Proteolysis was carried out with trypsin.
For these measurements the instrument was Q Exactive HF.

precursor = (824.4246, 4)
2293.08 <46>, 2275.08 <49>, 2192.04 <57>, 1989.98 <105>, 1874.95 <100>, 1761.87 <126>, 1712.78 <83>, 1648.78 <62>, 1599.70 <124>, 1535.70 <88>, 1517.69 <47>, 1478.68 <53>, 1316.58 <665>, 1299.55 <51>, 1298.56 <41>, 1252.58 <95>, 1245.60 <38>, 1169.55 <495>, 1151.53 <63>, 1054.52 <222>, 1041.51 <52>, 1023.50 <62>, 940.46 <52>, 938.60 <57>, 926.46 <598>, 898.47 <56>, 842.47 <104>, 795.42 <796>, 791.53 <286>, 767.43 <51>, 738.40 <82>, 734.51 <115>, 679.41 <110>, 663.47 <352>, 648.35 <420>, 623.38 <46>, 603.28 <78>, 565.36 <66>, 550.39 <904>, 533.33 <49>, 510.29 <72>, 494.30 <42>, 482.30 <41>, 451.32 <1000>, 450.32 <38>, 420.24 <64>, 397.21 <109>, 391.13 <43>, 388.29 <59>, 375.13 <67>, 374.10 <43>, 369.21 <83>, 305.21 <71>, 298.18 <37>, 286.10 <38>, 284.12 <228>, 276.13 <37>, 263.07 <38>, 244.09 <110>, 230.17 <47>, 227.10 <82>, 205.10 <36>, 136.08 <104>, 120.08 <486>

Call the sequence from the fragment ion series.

With a charge of 4+, the precursor at m/z 824.4246 amounts to 3293.669 Da as a neutral molecule.

From a start of water plus a proton (19.018), the y ions read from the C-terminal end:
y1 451.32: +432.30 = K(+304.21)
y2 550.39: +99.07 = V
y3 663.47: +113.08 = L/I
y4 734.51: +71.04 = A
y5 791.53: +57.02 = G
y6 938.60: +147.07 = F
From the last y ion up to MH+: 2356.08 = a gap, left open

b ladder (N-terminus first), start = proton (1.007):
b1 420.24: +419.23 = D with the terminal +304.21
b2 533.33: +113.09 = L/I
b3 648.35: +115.02 = D
b4 795.42: +147.07 = F
b5 926.46: +131.04 = M
b6 1054.52: +128.06 = Q
b7 1169.55: +115.03 = D
b8 1316.58: +147.03 = M(+15.99)
b? 1599.70: +283.12 = maybe P + W; order not shown
b? 1712.78: +113.08 = L/I

Joining the ladders at b 1712.78 and y 938.60: 644.30 = a gap, left open

Combined: [+304.2071]-DLDFMQDM[+15.9949]<283.12>L<644.30>FGALVK[+304.2071]. These steps give only the mass of each gap. L is written for L/I.

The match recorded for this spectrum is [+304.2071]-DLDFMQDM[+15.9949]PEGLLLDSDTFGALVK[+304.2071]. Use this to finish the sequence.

283.12 = PEG (calculated 283.117)
644.30 = LLDSDT (calculated 644.302)
Its calculated mass is 3293.670 Da, and the precursor gives 3293.669.

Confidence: almost certain
Assignments: y_1 +K[+304.2071] at 451.32; y_2 +V at 550.39; y_3 +L at 663.47; y_4 +A at 734.51; y_5 +G at 791.53; y_6 +F at 938.60; b_1 +[+304.2071]-D at 420.24; b_2 +L at 533.33; b_3 +D at 648.35; b_4 +F at 795.42; b_5 +M at 926.46; b_6 +Q at 1054.52; b_7 +D at 1169.55; b_8 +M[+15.9949] at 1316.58; b_11 +PEG at 1599.70; b_12 +L at 1712.78; b_7-H2O at 1151.53; b_8-CH4SO at 1252.58; b_8-H2O at 1298.56; b_8-NH3 at 1299.55; b_10-CH4SO at 1478.68; b_11-CH4SO at 1535.70; b_12-CH4SO at 1648.78; b_13-CH4SO at 1761.87; b_14-CH4SO at 1874.95; b_15-CH4SO at 1989.98; b_17-CH4SO at 2192.04; b_18-CH4SO at 2293.08; a_4 at 767.43; a_5 at 898.47; int. FG at 205.10; int. PE at 227.10; int. QD at 244.09; int. DM[+15.9949] at 263.07; int. FGA at 276.13; int. PEG at 284.12; int. MQD at 375.13; int. QDM[+15.9949] at 391.13; int. PEGL at 397.21; int. PEGLL at 510.29; int. PEGLLL at 623.38; Imm-F at 120.08; intact tag at 305.21